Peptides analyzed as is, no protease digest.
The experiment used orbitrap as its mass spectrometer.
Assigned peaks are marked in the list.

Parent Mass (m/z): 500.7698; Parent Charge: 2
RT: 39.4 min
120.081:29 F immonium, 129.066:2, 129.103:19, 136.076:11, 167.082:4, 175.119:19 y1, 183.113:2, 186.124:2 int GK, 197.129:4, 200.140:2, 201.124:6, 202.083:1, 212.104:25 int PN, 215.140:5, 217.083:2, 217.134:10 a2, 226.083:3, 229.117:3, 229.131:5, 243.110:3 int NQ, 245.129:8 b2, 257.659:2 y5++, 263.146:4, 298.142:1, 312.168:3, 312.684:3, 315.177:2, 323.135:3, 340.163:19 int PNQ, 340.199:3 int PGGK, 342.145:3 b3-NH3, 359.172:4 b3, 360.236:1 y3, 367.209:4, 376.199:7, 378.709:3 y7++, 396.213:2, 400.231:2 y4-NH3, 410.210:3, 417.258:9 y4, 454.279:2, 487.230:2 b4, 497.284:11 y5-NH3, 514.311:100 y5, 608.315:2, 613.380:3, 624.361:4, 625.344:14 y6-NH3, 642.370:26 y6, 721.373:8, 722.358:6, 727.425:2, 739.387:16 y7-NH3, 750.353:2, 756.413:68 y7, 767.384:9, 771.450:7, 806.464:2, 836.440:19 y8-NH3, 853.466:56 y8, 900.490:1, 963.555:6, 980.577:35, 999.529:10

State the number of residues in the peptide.
It has 9 residues.

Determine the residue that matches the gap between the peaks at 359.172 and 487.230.
gap=128.058; residue=glutamine (Q); residue mass=128.059

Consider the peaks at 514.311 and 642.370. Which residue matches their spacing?
The spacing comes out at 128.059. That corresponds to glutamine (Q), residue mass 128.059.

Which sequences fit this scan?
FPNQPGGKR (99%)

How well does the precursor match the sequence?
Computed m/z 500.7698, giving 0.0 ppm error.

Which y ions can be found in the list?
y1, y3, y4, y5, y6, y7 and y8.